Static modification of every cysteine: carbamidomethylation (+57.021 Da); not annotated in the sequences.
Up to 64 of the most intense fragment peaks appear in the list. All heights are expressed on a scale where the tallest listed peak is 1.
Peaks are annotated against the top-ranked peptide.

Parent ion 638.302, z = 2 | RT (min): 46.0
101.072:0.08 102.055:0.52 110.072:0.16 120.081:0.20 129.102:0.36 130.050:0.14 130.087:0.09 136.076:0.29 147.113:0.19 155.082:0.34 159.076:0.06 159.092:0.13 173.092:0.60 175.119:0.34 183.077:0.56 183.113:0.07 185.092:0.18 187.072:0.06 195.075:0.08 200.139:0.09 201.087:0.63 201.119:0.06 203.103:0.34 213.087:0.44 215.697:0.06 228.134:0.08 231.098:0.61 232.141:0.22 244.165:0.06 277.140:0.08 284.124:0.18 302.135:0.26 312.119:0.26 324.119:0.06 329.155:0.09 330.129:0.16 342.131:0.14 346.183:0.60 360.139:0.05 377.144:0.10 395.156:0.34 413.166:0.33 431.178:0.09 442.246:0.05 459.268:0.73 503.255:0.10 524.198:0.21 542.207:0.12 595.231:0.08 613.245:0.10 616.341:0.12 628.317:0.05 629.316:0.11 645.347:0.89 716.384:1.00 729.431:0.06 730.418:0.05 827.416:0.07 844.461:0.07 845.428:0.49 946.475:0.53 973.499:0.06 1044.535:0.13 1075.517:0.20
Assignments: 102.055 (a1); 159.092 (immonium W); 173.092 (a2); 175.119 (y1); 183.077 (b2-H2O); 200.139 (internal-IN-CO); 201.087 (b2); 203.103 (internal-ET-CO); 213.087 (internal-ET-H2O); 228.134 (internal-IN); 231.098 (internal-ET); 232.141 (y2); 302.135 (a3); 312.119 (b3-H2O); 329.155 (y3-NH3); 330.129 (b3); 342.131 (internal-ETE-H2O); 346.183 (y3); 360.139 (internal-ETE); 413.166 (b4-H2O); 431.178 (b4); 442.246 (y4-NH3); 459.268 (y4); 542.207 (b5-H2O); 613.245 (b6-H2O); 628.317 (y5-NH3); 645.347 (y5); 716.384 (y6); 827.416 (y7-H2O); 845.428 (y7); 946.475 (y8); 1075.517 (y9)
Likeliest peptide: EAETEAWINGR (secure)
Mods: none
Chemical formula: C54H82N16O20
Bonds covered: 9 of 10
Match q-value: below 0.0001
Protein: Phosphoadenylyl-sulfate reductase (Thioredoxin) (Esi_0274_0029, D7FUM6)
Protein positions: 207-217
Taxon: Ectocarpus siliculosus
Observed mass: 1274.589 Da
Stretches of unproven order: E1-A2

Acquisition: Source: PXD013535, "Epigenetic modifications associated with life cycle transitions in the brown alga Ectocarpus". Sample source (organism): Ectocarpus siliculosus. Conditions of this sample: strain: Ec32; material: histones from isolated nuclei; extract: acid-extracted histones, SDS-PAGE gel band, protease digest. Proteolytic enzyme: trypsin. Instrument: Q Exactive HF-X (fragmentation by HCD).